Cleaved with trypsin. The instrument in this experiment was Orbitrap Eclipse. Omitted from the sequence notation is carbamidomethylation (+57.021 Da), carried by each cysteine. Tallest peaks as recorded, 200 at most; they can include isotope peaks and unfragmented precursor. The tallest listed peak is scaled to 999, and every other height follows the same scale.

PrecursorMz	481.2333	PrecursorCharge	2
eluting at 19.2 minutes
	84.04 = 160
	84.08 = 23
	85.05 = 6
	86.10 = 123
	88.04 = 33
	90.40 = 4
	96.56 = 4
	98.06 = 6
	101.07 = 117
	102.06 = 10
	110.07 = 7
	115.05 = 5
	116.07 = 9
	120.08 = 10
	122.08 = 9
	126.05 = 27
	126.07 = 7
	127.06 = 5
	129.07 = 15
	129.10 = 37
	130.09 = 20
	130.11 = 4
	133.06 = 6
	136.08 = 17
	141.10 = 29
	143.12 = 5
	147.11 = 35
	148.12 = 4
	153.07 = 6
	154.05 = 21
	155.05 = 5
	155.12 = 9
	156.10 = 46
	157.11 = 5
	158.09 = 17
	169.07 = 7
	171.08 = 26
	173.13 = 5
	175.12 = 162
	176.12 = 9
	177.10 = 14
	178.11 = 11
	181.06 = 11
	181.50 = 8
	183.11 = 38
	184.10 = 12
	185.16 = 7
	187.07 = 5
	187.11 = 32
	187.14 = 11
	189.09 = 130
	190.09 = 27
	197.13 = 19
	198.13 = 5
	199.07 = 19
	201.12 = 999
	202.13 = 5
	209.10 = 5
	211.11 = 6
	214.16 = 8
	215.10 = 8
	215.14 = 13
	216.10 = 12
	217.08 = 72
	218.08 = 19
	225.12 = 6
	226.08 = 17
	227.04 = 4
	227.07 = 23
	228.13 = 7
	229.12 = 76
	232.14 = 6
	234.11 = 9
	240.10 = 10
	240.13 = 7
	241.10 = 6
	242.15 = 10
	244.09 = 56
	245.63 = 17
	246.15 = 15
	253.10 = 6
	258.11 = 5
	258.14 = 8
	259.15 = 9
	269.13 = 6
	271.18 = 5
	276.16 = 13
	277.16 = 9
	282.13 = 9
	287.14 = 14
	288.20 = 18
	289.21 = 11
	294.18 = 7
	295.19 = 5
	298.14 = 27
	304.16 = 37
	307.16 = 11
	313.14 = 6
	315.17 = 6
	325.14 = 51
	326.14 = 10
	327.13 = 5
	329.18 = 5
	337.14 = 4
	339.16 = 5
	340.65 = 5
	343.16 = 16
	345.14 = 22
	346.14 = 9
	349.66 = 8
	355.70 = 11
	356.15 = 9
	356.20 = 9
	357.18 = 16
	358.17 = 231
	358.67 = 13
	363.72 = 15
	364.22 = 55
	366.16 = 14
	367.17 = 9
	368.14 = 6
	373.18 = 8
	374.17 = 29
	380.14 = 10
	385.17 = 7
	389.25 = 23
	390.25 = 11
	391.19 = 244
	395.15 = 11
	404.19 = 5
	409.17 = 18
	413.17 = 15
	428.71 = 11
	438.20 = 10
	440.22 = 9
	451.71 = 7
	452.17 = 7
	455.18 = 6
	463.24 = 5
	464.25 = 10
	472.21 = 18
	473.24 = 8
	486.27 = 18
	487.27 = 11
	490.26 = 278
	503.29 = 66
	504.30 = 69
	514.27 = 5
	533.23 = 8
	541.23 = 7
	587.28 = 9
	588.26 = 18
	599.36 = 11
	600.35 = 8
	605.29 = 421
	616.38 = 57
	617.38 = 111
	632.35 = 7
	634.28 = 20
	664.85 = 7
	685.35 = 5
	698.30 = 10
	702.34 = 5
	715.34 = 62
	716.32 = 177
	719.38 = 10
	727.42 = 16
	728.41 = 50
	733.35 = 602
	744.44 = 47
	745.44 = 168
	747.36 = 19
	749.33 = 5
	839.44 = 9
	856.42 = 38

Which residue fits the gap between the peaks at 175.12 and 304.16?
The difference is 129.04, which corresponds to glutamate (E), residue mass 129.04.

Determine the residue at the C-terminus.
Arginine, symbol R.

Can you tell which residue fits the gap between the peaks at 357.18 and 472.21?
A difference of 115.03 is observed; it matches aspartate (D), residue mass 115.03.

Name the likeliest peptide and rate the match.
{"DIQDVSER": "99%"}

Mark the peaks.
84.04 immonium E-H2O, 85.05 immonium E-H2O isotope, 86.10 immonium L/I, 88.04 a1, 101.07 immonium Q, 102.06 immonium E, 157.11 y1-H2O, 158.09 y1-NH3, 175.12 y1, 176.12 y1 isotope, 187.11 internal-VS, 201.12 a2, 202.13 a2 isotope, 211.11 b2-H2O, 214.16 internal-IQ-CO, 215.10 internal-DV, 216.10 internal-QD-CO, 229.12 b2, 242.15 internal-IQ, 244.09 internal-QD, 245.63 y4++, 287.14 y2-NH3, 304.16 y2, 329.18 a3, 339.16 b3-H2O, 343.16 internal-QDV, 357.18 b3, 358.17 y6-H2O++, 358.67 y6-NH3++, 373.18 y3-H2O, 374.17 y3-NH3, 391.19 y3, 455.18 b4-NH3, 472.21 b4, 473.24 y4-NH3, 490.26 y4, 587.28 y5-H2O, 588.26 y5-NH3, 605.29 y5, 715.34 y6-H2O, 716.32 y6-NH3, 733.35 y6
Likely also present: SEQLNTIR (2+), giving 217.08 b2, 288.20 y2, 345.14 b3, 389.25 y3, 503.29 y4, 616.38 y5, 744.44 y6